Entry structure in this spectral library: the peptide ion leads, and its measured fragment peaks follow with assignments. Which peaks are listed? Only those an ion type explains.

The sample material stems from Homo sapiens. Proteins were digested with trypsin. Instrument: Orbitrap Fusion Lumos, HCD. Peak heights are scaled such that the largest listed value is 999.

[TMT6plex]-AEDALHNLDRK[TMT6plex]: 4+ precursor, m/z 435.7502
[110.071, 526] imm(H);
[230.170, 504] tag ion;
[251.150, 31] LH internal;
[252.109, 79] HN internal;
[266.692, 149] y2++;
[273.212, 40] a1;
[301.207, 89] b1;
[337.868, 214] y6+++;
[376.276, 220] y1;
[380.748, 75] y4++;
[402.256, 45] a2;
[429.254, 67] y5-NH3++;
[430.250, 150] b2;
[433.732, 30] b6++;
[437.769, 432] y5++;
[490.755, 29] b7++;
[497.785, 87] y6-NH3++;
[506.298, 606] y6++;
[515.347, 37] y2-NH3;
[545.276, 999] b3;
[562.840, 81] y7++;
[588.320, 88] a4;
[598.357, 26] y8++;
[616.313, 532] b4;
[630.376, 54] y3-NH3;
[655.871, 36] y9++;
[701.399, 95] a5;
[729.396, 191] b5;
[743.459, 42] y4-NH3
Confidence: very strong

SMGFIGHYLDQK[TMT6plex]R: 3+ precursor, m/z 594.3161
[110.071, 86] imm(H);
[120.081, 152] imm(F);
[175.119, 72] y1;
[191.085, 338] a2;
[195.087, 109] GH internal;
[219.080, 135] b2;
[230.170, 164] tag ion;
[276.101, 262] b3;
[308.172, 40] IGH internal;
[330.722, 204] y3++;
[358.151, 59] GHY internal;
[388.236, 35] y4++;
[444.777, 66] y5++;
[521.626, 33] y11+++;
[526.309, 233] y6++;
[614.835, 56] y8-NH3++;
[623.349, 999] y8++;
[643.408, 39] y3-NH3;
[660.434, 124] y3;
[679.890, 506] y9++;
[753.424, 145] y10++;
[758.434, 31] y4-NH3;
[772.935, 41] y11-H2O++;
[773.422, 54] y11-NH3++;
[775.463, 38] y4;
[781.935, 705] y11++;
[871.518, 36] y5-NH3;
[888.546, 61] y5;
[1034.574, 57] y6-NH3;
[1051.606, 108] y6;
[1245.685, 41] y8
Confidence: very strong

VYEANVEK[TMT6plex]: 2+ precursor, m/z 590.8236
[136.075, 540] imm(Y);
[183.076, 44] EA-H2O internal;
[186.087, 51] AN internal;
[201.086, 31] EA internal;
[230.170, 404] tag ion;
[235.144, 732] a2;
[263.139, 301] b2;
[265.119, 87] YE-CO internal;
[285.155, 30] ANV internal;
[293.113, 155] YE internal;
[297.120, 66] EAN-H2O internal;
[315.131, 84] EAN internal;
[364.150, 94] YEA internal;
[376.276, 484] y1;
[392.182, 121] b3;
[463.220, 32] b4;
[487.308, 124] y2-H2O;
[505.319, 999] y2;
[560.231, 29] b5-NH3;
[577.266, 31] b5;
[604.388, 369] y3;
[701.405, 62] y4-NH3;
[718.430, 448] y4;
[772.441, 59] y5-NH3;
[789.467, 465] y5;
[900.503, 68] y6-H2O;
[901.485, 55] y6-NH3;
[918.509, 301] y6;
[1081.576, 32] y7
Confidence: very strong